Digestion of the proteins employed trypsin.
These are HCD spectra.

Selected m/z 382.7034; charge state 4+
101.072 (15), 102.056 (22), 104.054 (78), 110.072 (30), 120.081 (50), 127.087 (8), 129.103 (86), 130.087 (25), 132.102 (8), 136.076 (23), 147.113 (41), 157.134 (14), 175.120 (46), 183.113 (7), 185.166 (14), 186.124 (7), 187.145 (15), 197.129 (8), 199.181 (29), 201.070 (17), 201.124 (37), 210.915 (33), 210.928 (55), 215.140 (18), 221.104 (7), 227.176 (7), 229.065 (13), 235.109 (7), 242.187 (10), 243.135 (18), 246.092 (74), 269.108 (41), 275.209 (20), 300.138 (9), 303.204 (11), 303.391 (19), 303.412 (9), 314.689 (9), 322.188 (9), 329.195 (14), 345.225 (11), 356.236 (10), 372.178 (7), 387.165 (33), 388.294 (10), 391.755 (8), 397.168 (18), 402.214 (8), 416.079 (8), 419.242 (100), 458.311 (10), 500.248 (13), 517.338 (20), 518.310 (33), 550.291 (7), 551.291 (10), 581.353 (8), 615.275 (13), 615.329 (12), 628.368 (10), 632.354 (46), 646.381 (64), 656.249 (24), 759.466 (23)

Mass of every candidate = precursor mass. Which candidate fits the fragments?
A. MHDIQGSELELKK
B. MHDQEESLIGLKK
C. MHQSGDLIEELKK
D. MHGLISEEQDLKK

MHQSGDLIEELKK (C). Number of matched b and y ions: 6 for A, 4 for B, 9 for C and 4 for D.

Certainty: 99%
Fragment matches:
ion	m/z
y1	147.113
y2	275.209
y3	388.294
y4	517.338
y5	646.381
y6	759.466
b2	269.108
b3	397.168
b6	656.249
y1-H2O	129.103
y1-NH3	130.087
y5-H2O	628.368
y5-H2O++	314.689
internal-IEE	372.178
immonium Q	101.072
immonium E	102.056
immonium M	104.054
immonium H	110.072